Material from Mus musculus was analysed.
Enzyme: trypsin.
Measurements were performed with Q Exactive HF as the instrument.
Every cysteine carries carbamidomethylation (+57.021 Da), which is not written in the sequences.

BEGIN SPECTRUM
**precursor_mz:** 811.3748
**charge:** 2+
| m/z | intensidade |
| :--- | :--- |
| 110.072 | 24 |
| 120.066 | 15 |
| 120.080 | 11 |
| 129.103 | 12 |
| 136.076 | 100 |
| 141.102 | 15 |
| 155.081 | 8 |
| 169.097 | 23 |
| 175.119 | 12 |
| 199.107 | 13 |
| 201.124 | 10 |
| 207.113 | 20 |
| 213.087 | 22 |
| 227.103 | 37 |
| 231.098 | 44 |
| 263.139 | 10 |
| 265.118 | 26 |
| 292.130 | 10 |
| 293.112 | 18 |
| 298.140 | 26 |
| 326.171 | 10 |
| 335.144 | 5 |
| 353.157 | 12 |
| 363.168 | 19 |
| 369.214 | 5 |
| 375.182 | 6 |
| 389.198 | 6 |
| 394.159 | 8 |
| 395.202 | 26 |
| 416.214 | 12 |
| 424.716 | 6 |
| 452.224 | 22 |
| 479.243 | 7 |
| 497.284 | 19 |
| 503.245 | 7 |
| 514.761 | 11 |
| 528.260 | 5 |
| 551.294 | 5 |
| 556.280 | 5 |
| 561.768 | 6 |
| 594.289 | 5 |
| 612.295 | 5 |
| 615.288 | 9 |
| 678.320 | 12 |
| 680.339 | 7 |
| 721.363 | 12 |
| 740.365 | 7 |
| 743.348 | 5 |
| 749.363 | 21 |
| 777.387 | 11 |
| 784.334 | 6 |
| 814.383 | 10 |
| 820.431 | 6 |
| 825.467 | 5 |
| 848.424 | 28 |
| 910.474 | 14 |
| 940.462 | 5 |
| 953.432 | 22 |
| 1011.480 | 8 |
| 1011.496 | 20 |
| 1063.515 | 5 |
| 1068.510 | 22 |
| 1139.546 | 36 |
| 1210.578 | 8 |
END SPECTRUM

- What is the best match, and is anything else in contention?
  APEVSQHVYQAYET
How sure: confident

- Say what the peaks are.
  imm. H (110.072), y1 (120.066), imm. Y (136.076), a2 (141.102), b2 (169.097), int(PE-CO) (199.107), int(PE) (227.103), y2-H2O (231.098), int(VY) (263.139), int(YE-CO) (265.118), int(YQ) (292.130), int(YE) (293.112), b3 (298.140), int(PEV) (326.171), int(SQH-H2O) (335.144), int(SQH) (353.157), int(YQA) (363.168), b7²⁺ (375.182), y3-H2O (394.159), b8²⁺ (424.716), int(VSQH) (452.224), int(QHVY) (528.260), b10-NH3²⁺ (561.768), b6-H2O (594.289), b6 (612.295), b12-H2O²⁺ (678.320), a7 (721.363), b7 (749.363), a8 (820.431), b8 (848.424), b9 (1011.496), b10 (1139.546), b11 (1210.578)

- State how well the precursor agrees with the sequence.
  The m/z calculates to 811.3783, so the error is -4.3 ppm.

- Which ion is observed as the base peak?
  m/z 136.076 corresponds to imm. Y, i.e. the immonium ion of tyrosine.

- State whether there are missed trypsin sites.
  There are none.

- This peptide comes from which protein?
  AP-1 complex subunit beta-1 (Ap1b1, O35643), residues 926 to 939.